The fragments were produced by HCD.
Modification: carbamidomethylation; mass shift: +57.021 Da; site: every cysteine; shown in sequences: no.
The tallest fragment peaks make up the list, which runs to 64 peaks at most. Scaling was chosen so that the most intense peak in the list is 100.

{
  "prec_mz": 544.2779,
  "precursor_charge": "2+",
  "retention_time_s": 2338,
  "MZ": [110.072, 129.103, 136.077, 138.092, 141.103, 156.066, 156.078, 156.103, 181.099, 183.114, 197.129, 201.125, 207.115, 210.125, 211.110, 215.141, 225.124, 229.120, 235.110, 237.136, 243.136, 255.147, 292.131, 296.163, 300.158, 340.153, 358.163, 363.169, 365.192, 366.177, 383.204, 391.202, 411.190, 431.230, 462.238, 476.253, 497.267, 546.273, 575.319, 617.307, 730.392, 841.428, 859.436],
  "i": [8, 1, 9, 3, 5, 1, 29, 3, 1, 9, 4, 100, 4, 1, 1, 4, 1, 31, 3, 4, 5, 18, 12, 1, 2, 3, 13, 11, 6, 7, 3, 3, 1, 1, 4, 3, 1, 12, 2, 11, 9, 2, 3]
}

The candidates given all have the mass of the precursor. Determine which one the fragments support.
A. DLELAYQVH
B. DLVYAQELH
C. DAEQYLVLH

A
In terms of matched b and y ions, the counts are 9 for A, 3 for B and 1 for C.

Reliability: 0.99
Fragment ions: 201.125 a2, 229.120 b2, 156.078 y1, 255.147 y2, 358.163 b3, 292.131 internal-YQ, 546.273 y4, 617.307 y5, 363.169 internal-AYQ, 136.077 immonium Y, 730.392 y6, 110.072 immonium H, 366.177 y3-NH3, 365.192 y3-H2O, 243.136 internal-LE, 462.238 internal-AYQV, 215.141 internal-LE-CO, 207.115 internal-AY-CO, 237.136 y2-H2O, 235.110 internal-AY, 859.436 y7, 383.204 y3, 391.202 internal-YQV, 476.253 internal-LAYQ, 340.153 b3-H2O, 841.428 y7-H2O, 211.110 b2-H2O, 225.124 internal-LE-H2O